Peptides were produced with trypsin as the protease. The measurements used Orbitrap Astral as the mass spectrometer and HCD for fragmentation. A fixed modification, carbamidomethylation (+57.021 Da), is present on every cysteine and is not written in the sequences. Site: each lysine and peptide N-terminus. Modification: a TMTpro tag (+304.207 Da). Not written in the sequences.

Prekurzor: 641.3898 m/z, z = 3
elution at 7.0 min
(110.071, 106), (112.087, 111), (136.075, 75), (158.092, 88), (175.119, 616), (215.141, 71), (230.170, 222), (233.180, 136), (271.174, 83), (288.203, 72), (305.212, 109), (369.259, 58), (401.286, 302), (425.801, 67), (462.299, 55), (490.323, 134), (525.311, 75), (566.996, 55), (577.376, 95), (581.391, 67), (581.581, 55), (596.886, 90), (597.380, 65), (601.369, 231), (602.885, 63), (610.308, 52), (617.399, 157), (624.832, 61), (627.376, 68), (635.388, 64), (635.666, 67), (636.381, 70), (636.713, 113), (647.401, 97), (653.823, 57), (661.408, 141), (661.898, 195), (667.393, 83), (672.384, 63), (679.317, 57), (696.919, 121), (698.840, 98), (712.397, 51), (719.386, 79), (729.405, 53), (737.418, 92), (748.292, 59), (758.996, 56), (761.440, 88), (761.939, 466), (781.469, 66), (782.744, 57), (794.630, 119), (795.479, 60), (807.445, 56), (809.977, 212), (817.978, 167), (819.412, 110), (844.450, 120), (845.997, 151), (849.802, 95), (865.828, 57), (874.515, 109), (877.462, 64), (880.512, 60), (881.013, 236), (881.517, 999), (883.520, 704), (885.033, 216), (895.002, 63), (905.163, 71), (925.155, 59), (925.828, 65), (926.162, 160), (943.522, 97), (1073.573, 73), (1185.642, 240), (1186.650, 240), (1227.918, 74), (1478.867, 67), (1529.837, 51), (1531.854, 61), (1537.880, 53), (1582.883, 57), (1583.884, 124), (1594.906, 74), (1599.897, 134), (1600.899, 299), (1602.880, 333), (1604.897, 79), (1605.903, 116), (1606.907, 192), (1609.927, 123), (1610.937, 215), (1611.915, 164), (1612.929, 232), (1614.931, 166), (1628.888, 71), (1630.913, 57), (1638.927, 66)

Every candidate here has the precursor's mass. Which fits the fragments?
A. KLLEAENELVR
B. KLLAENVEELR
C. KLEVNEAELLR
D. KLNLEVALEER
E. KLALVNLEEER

KLEVNEAELLR, candidate C.

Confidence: very strong, 99%
Assigned peaks: {"immonium R-NH3": 112.087, "y1-NH3": 158.092, "y1": 175.119, "y2-NH3": 271.174, "y2": 288.203, "tag ion": 305.212, "b1^2": 369.259, "y3": 401.286, "b2^2": 425.801, "b3^2": 490.323, "b5^2": 596.886, "y5": 601.369, "parent-H2O^3": 635.388, "b6^2": 661.408, "b7^2": 696.919, "y6-H2O": 712.397, "b8^2": 761.440, "b9^2": 817.978, "y7": 844.450, "b10^2": 874.515, "y8": 943.522, "y10": 1185.642, "y10 iso1": 1186.650}